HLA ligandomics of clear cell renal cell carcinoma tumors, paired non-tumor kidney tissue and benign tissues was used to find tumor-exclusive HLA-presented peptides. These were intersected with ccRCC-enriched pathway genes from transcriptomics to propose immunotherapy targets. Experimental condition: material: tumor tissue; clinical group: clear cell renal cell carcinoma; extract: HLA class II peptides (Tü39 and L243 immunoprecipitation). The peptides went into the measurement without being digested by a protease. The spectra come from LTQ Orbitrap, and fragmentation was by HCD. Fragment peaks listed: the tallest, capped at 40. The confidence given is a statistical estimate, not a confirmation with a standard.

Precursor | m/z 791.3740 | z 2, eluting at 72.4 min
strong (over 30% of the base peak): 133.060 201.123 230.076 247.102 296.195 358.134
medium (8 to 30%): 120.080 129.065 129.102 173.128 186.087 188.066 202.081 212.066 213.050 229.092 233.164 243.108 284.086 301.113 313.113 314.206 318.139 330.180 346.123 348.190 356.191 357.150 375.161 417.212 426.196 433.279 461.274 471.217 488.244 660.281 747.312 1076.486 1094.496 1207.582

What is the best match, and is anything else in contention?
LSLFSSEESNLGANN (almost certain)

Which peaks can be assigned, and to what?
- imm(F), 120.080
- internal GA, 129.065
- y1, 133.060
- a2, 173.128
- internal AN, 186.087
- b2, 201.123
- internal SN, 202.081
- y2-H2O, 229.092
- y2-NH3, 230.076
- internal GAN, 243.108
- y2, 247.102
- b3-H2O, 296.195
- y3-NH3, 301.113
- b3, 314.206
- y3, 318.139
- internal SLF-H2O, 330.180
- internal SEE, 346.123
- internal SLF, 348.190
- internal NLGA, 356.191
- y4-H2O, 357.150
- y4-NH3, 358.134
- y4, 375.161
- a4, 433.279
- b4, 461.274
- y5-NH3, 471.217
- y5, 488.244
- b10-H2O, 1076.486
- b10, 1094.496
- b11, 1207.582

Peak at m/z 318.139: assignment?
m/z 318.139 is assigned as y3, that is, the last 3 residues (ANN), charge 1+.

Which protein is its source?
Vitronectin (VTN, P04004), residues 402 to 416.